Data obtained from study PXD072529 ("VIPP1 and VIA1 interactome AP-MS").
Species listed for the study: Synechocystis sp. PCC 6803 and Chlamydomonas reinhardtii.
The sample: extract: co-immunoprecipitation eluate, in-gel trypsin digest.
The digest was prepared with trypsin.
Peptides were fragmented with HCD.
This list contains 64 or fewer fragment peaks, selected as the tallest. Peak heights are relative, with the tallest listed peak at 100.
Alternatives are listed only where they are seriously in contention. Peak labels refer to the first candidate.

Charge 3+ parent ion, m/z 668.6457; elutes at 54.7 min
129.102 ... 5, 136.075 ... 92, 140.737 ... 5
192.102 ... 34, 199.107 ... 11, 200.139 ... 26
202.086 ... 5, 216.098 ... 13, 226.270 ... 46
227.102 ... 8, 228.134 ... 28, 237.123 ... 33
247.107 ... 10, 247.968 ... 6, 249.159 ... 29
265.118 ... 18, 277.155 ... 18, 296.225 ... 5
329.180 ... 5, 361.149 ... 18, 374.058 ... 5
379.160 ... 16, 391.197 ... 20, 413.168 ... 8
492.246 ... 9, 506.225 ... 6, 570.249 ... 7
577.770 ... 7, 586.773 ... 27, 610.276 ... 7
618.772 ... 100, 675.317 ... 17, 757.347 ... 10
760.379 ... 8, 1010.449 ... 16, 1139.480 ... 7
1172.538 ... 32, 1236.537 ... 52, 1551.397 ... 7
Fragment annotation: 1010.449 y9, 1139.480 y10, 570.249 y10(2+), 1236.537 y11, 618.772 y11(2+), 675.317 y12(2+), 265.118 b2, 379.160 b3, 492.246 b4, 129.102 y1-H2O, 760.379 y7-CH4SO, 1172.538 y11-CH4SO, 586.773 y11-CH4SO(2+), 247.107 b2-H2O, 361.149 b3-H2O, 237.123 a2, 199.107 PE-CO internal, 200.139 NI-CO internal, 216.098 TN internal, 227.102 PE internal, 228.134 NI internal, 249.159 IY-CO internal, 277.155 IY internal, 329.180 TNI internal, 391.197 NIY internal, 413.168 PEGE internal, 136.075 imm. Y
Proposed peptides: {"YTNIYIPEGEGEKDM(+15.99)TK": "90%"}
Modifications: oxidation on M15 | Molecular formula: C87H134N20O32S | Calculated mass: 2002.9194 Da | Protein match: DNA-directed RNA polymerase subunit beta'' (rpoC2, Q7PCJ6) | Protein's organism: Chlamydomonas reinhardtii | Order not fixed by the main ion series: Y1-T2, G9-K17